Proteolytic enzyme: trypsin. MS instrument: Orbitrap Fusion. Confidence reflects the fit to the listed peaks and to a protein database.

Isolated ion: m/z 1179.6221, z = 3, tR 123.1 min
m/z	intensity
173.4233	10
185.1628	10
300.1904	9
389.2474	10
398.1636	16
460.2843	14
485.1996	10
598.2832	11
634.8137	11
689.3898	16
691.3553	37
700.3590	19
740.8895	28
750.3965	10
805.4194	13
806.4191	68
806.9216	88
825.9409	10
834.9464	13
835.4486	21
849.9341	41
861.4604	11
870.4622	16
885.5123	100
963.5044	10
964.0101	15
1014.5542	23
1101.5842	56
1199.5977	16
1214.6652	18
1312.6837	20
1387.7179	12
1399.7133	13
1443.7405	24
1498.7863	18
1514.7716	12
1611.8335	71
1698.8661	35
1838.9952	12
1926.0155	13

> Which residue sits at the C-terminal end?
That is arginine (R).

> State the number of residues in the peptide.
36 amino acid residues.

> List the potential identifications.
VISLGSDNREGALSVIGAVSPAGGDISEPVTQATLR (very high, 99%)

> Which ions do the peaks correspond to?
389.2474 [y3]; 460.2843 [y4]; 689.3898 [y6]; 885.5123 [y8]; 1014.5542 [y9]; 1101.5842 [y10]; 1214.6652 [y11]; 1443.7405 [y14]; 1514.7716 [y15]; 1611.8335 [y16]; 806.4191 [y16²⁺]; 1698.8661 [y17]; 849.9341 [y17²⁺]; 300.1904 [b3]; 1199.5977 [b12]; 1312.6837 [b13]; 1399.7133 [b14]; 700.3590 [b14²⁺]; 1498.7863 [b15]; 834.9464 [b17²⁺]; 870.4622 [b18²⁺]; 1838.9952 [b19]; 1926.0155 [b20]; 963.5044 [b20²⁺]; 691.3553 [b14-H2O²⁺]; 740.8895 [b15-H2O²⁺]; 825.9409 [b17-H2O²⁺]; 861.4604 [b18-H2O²⁺]; 185.1628 [a2]; 398.1636 [int PAGGD]; 806.9216 [y16²⁺ iso1]; 835.4486 [b17²⁺ iso1]; 964.0101 [b20²⁺ iso1]

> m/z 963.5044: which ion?
mz=963.5044; ion=b20²⁺; description=the first 20 residues (VISLGSDNREGALSVIGAVS), charge 2+

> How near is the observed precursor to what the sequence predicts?
Taking 1179.6233 as the calculated m/z, the error equals -1.1 ppm.

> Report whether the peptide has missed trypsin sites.
The number of missed sites is 1: after R9.

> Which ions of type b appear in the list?
b3, b12, b13, b14, b15, b17, b18, b19 and b20.